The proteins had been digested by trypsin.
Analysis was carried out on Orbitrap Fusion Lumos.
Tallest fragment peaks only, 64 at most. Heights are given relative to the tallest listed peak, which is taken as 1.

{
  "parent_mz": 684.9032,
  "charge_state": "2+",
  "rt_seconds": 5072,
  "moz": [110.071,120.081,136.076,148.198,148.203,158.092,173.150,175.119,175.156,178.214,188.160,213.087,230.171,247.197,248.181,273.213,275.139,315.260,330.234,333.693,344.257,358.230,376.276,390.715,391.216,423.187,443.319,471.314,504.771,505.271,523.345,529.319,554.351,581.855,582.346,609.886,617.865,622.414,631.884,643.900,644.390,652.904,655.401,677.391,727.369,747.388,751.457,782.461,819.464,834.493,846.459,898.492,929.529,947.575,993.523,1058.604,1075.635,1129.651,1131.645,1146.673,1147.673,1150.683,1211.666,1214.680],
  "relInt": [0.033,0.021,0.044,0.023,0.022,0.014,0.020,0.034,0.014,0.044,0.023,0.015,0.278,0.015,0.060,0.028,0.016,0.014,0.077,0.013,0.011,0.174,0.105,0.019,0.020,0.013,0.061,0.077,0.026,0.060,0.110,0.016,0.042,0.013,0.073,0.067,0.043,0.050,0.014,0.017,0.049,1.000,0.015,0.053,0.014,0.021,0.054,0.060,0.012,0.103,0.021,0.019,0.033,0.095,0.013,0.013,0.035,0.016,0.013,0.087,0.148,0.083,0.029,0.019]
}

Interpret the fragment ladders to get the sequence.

Precursor record: m/z 684.9032 | charge 2+ | neutral mass 1367.792 Da.

y series, reading in from the C-terminus, initial value water plus a proton (19.018):
y1 376.276: +357.258 = K(+229.16)
y2 523.345: +147.069 = F
y3 622.414: +99.069 = V
y4 751.457: +129.043 = E
y5 898.492: +147.035 = M(+15.99)
Between the last y ion and the whole peptide (MH+): 470.31 = possibly L/I + Q, after taking off the terminal +229.16 (order not shown)

b ions: N-terminus first, starting mass one proton (1.007):
b1 358.230: +357.223 = Q with the terminal +229.16
b2 471.314: +113.084 = L/I
b4 747.388: +276.074 = possibly E + M(+15.99) (order not shown)
b5 846.459: +99.071 = V
b6 993.523: +147.064 = F
Delta (MH+ - H2O - last b): 357.27 = K(+229.16)

The match is [TMT6plex]-QLM[Oxidation]EVFK[TMT6plex] (calculated mass 1367.789 Da). Note that the steps do not separate L from I.

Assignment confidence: 99%
Labelled peaks: imm(F) = 120.081, intact tag = 230.171, a1 = 330.234, b1 = 358.230, y1 = 376.276, a2 = 443.319, b2 = 471.314, y2 = 523.345, b3-CH4SO = 554.351, y3 = 622.414, precursor-CH4SO²⁺ = 652.904, b4 = 747.388, y4 = 751.457, b5-CH4SO = 782.461, y5-CH4SO = 834.493, b5 = 846.459, y5 = 898.492, b6-CH4SO = 929.529, y6-CH4SO = 947.575, b6 = 993.523